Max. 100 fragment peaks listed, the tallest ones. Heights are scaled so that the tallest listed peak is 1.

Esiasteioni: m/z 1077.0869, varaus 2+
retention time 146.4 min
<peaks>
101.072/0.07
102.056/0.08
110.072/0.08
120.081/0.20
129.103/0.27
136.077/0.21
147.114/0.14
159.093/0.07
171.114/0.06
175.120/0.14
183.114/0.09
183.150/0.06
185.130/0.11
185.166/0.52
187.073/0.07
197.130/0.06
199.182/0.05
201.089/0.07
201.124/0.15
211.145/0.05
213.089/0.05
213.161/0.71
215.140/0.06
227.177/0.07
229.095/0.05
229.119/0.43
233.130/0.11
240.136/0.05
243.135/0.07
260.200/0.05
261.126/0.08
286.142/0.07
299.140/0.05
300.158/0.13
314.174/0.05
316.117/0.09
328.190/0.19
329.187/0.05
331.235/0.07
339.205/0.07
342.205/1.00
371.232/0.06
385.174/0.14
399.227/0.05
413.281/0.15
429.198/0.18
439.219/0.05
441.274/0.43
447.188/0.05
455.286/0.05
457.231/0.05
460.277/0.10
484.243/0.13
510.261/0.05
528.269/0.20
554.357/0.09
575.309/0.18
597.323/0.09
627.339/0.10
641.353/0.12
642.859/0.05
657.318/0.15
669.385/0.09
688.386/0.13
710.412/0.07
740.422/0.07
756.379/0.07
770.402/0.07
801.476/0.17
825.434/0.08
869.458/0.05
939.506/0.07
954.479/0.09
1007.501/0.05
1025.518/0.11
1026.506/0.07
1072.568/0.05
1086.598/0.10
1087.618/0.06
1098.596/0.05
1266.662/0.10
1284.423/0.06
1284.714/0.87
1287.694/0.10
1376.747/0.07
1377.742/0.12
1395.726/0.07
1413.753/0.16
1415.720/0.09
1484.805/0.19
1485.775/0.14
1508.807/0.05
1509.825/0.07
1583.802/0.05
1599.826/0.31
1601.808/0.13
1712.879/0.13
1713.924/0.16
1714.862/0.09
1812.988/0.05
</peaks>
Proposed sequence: LVEVIDAEPTGEVLLDEALK (firm)
Mods: none; Theoretical neutral mass: 2152.1515 Da; Error: +3.6 ppm; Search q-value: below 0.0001; Protein match: Vacuolar protein sorting-associated protein 74 (CAALFM_C202000WA, A0A1D8PGG5); Organism: Candida albicans
Annotated peaks:
147.114,y1
260.200,y2
331.235,y3
460.277,y4
575.309,y5
688.386,y6
801.476,y7
1086.598,y10
1284.714,y12
642.859,y12++
1413.753,y13
1484.805,y14
1599.826,y15
1712.879,y16
213.161,b2
342.205,b3
441.274,b4
554.357,b5
669.385,b6
740.422,b7
869.458,b8
129.103,y1-H2O
1395.726,y13-H2O
185.166,a2
413.281,a4
185.130,AL internal
187.073,DA internal
199.182,LL-CO internal
201.089,AE internal
201.124,VE-CO internal
227.177,LL internal
229.119,VE internal
286.142,GEV internal
300.158,IDA internal
314.174,EAL internal
316.117,DAE internal
328.190,VEV internal
385.174,EPTG internal
399.227,VIDA internal
429.198,IDAE internal
455.286,EVLL internal
457.231,EVID internal
484.243,PTGEV internal
597.323,PTGEVL internal
102.056,Imm-E

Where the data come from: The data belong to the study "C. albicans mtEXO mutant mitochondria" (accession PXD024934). Taxon: Candida albicans. Sample conditions: material: isolated mitochondria; extract: FASP trypsin digest. Proteolysis was carried out with trypsin. Tandem mass spectra were obtained on LTQ Orbitrap Elite by means of HCD fragmentation.